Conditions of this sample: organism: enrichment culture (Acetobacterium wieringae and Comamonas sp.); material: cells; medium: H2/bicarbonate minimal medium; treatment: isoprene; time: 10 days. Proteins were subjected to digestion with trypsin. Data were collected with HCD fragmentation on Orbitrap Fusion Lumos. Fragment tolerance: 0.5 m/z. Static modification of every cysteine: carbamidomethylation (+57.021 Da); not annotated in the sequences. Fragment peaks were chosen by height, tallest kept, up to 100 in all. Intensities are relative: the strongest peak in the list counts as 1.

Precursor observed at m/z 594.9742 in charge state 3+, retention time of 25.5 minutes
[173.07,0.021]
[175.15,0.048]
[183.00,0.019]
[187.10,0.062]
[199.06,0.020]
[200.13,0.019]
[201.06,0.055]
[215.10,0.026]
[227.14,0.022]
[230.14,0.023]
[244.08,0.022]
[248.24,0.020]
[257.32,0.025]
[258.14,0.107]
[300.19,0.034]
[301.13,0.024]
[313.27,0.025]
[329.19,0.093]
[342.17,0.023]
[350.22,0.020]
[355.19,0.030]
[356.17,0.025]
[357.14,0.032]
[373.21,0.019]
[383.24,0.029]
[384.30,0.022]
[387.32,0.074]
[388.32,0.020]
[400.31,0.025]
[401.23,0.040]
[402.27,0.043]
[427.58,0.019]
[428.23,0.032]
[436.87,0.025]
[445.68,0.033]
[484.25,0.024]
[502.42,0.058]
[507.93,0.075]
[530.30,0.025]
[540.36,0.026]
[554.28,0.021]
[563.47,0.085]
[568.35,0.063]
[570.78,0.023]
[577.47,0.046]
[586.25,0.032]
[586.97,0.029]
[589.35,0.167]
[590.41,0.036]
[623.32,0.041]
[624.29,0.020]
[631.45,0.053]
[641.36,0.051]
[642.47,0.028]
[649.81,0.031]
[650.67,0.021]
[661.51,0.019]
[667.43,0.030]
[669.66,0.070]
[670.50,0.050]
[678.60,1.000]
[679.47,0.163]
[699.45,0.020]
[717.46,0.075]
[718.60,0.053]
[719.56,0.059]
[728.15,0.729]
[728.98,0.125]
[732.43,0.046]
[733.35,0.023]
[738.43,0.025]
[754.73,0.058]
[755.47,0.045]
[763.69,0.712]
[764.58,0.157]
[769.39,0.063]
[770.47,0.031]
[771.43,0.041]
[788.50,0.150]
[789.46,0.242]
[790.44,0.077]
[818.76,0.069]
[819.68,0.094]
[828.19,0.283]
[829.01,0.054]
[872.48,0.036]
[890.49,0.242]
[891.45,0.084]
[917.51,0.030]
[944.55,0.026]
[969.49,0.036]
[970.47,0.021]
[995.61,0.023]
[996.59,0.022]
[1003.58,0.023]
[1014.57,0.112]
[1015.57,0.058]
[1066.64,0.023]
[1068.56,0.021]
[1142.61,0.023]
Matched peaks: 678.60 [y12^2+] | 728.15 [y13^2+] | 763.69 [y14^2+] | 828.19 [y15^2+] | 589.35 [y5] | 788.50 [y7] | 1014.57 [y9] | 258.14 [b3] | 329.19 [b4] | 717.46 [y6] | 507.93 [y9^2+] | 387.32 [y3] | 769.39 [b8] | 502.42 [y4] | 1015.57 [y9 iso1] | 175.15 [y1] | 771.43 [y7-17] | 623.32 [b7-18] | 590.41 [y5 iso1] | 428.23 [b5] | 917.51 [y8] | 995.61 [b10] | 230.14 [a3] | 1142.61 [y10] | 1066.64 [b11] | 624.29 [b7-18 iso1] | 388.32 [y3 iso1]
First choice: GAEAVGRQPEAQSDIVR
P(correct): 99%
Alternative assignments: -
Modified residues: none | Formula: C73H123N25O27 | Monoisotopic mass: 1781.9020 Da | Precursor mass error: -0.7 ppm | Share of listed intensity explained: 55% | Cleavages seen: 13 of 16 | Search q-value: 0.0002 | Order taken from the database: G1-A2, G6-R7, I15-V16